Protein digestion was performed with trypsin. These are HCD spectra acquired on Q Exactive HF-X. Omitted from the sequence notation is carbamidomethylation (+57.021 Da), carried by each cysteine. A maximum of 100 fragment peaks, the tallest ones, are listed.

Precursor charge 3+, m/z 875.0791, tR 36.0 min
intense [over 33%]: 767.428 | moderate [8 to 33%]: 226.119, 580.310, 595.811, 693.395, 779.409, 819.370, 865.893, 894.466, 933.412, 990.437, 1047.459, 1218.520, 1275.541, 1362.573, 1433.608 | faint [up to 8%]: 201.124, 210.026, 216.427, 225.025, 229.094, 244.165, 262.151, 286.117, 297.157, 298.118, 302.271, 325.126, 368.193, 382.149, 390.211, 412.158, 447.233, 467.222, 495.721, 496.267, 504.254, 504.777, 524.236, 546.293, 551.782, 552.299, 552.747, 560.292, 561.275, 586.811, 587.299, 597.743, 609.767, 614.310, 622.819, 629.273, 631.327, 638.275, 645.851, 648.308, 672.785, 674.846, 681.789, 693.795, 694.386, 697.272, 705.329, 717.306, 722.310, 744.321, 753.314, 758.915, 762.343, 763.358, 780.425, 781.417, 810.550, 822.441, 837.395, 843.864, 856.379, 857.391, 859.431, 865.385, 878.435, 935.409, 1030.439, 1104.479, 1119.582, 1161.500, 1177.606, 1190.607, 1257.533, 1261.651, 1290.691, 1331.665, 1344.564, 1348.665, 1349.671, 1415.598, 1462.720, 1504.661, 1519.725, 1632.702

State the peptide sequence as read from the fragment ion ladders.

A neutral mass of 2622.215 Da follows from the precursor at m/z 875.0791 with charge 3+.

y fragments, read from the C-terminus, starting with one water and one proton (19.018):
y2 262.151: +243.133 = a gap that fits D + K, or R + S (order open)
y? 390.211: +128.060 = a gap that fits Q, or A + G (order open)
y? 447.233: +57.022 = G
y? 504.254: +57.021 = G
y? 561.275: +57.021 = G
y? 648.308: +87.033 = S
y? 705.329: +57.021 = G
y? 762.343: +57.014 = G
y? 819.370: +57.027 = G
y? 933.412: +114.042 = a gap consistent with N, or G + G
y? 990.437: +57.025 = G
y? 1047.459: +57.022 = G
y? 1104.479: +57.020 = G
y? 1161.500: +57.021 = G
y? 1218.520: +57.020 = G
y? 1275.541: +57.021 = G
y? 1362.573: +87.032 = S
y? 1433.608: +71.035 = A
y? 1504.661: +71.053 = A
y? 1632.702: +128.041 = Q
Difference between MH+ and the last y ion: 990.52 = unidentified residues

For the b series, read from the N-terminus and start from a proton (1.007):
b2 201.124: +200.117 = a gap that fits L/I + S, or T + V (order open)
b4 467.222: +266.098 = a gap that fits E + H (order open)
b5 580.310: +113.088 = L/I
b6 693.395: +113.085 = L/I
b7 780.425: +87.030 = S
b8 894.466: +114.041 = N
b10 1119.582: +225.116 = a gap that fits P + Q (order open)
b11 1190.607: +71.025 = A
b12 1261.651: +71.044 = A
b? 1462.720: +201.069 = a gap that fits N + S (order open)

Joining the ladders at b 894.466 and y 1632.702: 97.06 = P

That gives [200.117 Da][266.098 Da]LLSNPQAASGGGGGG[114.042 Da]GGGSGGG[128.060 Da][243.133 Da]; these steps do not settle the rest. L = Leu or Ile.

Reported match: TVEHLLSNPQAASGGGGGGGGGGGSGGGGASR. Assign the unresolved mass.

Gap 200.117 -> TV (200.116)
Gap 266.098 -> EH (266.102)
Gap 114.042 -> GG (114.043)
Gap 128.060 -> GA (128.059)
Gap 243.133 -> SR (243.133)
The peptide's calculated mass is 2622.213 Da.

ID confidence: very strong, 99%
Peak labels: [(262.151, "y2"), (390.211, "y4"), (447.233, "y5"), (504.254, "y6"), (561.275, "y7"), (648.308, "y8"), (705.329, "y9"), (762.343, "y10"), (819.370, "y11"), (933.412, "y13"), (990.437, "y14"), (495.721, "y14 2+"), (1047.459, "y15"), (524.236, "y15 2+"), (1104.479, "y16"), (552.747, "y16 2+"), (1161.500, "y17"), (1218.520, "y18"), (609.767, "y18 2+"), (1275.541, "y19"), (638.275, "y19 2+"), (1362.573, "y20"), (681.789, "y20 2+"), (1433.608, "y21"), (717.306, "y21 2+"), (1504.661, "y22"), (1632.702, "y23"), (865.385, "y24 2+"), (201.124, "b2"), (467.222, "b4"), (580.310, "b5"), (693.395, "b6"), (780.425, "b7"), (894.466, "b8"), (496.267, "b9 2+"), (1119.582, "b10"), (560.292, "b10 2+"), (1190.607, "b11"), (595.811, "b11 2+"), (1261.651, "b12"), (631.327, "b12 2+"), (674.846, "b13 2+"), (1462.720, "b15"), (1030.439, "y15-NH3"), (1257.533, "y19-H2O"), (629.273, "y19-H2O 2+"), (1344.564, "y20-H2O"), (672.785, "y20-H2O 2+"), (1415.598, "y21-H2O"), (744.321, "y22-NH3 2+"), (856.379, "y24-H2O 2+"), (551.782, "b10-NH3 2+"), (586.811, "b11-H2O 2+"), (587.299, "b11-NH3 2+"), (622.819, "b12-NH3 2+"), (1331.665, "b13-NH3"), (837.395, "b19-NH3 2+"), (226.119, "internal PQ"), (229.094, "internal GGGG"), (297.157, "internal PQA"), (368.193, "internal PQAA"), (865.893, "y24 2+ isotope")]